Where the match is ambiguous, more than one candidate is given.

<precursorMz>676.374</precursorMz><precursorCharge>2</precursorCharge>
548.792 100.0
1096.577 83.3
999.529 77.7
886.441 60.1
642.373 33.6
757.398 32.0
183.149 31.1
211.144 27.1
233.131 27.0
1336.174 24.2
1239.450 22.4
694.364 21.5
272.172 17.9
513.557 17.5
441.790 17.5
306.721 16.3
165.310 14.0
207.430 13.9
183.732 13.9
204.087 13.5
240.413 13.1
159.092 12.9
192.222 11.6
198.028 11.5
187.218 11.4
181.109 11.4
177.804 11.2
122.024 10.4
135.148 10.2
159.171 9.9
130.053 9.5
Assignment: VGVPLEDAWLPR
P(correct): 99%
Elemental formula: C63H98N16O17 | Monoisotopic mass: 1350.7296 Da | Cleavages seen: 6 of 11 | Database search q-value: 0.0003 | Species: Candidatus Thiodictyon | Measured neutral mass: 1350.733 Da | Stretches of unproven order: V1-V3, A8-L10, P11-R12
Annotated peaks: immonium W = 159.09, PL-CO internal = 183.15, PL internal = 211.14, y2+ = 272.17, y9++ = 548.79, y5+ = 642.37, y6+ = 757.40, y7+ = 886.44, y8+ = 999.53, y9+ = 1096.58

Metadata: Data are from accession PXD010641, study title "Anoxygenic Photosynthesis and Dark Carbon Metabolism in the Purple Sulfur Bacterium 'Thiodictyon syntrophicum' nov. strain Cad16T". The material is from Candidatus Thiodictyon syntrophicum str. Cad16. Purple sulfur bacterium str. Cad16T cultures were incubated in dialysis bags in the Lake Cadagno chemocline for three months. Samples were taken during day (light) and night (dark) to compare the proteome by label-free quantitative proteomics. Sample details: strain: Cad16T; genome: GCA_002813775.1; material: cells from in situ dialysis bag culture; medium: autotrophic Pfennig's medium II; setting: Lake Cadagno chemocline, in situ. Cleaved with trypsin. Fragmentation: HCD; instrument: Q Exactive.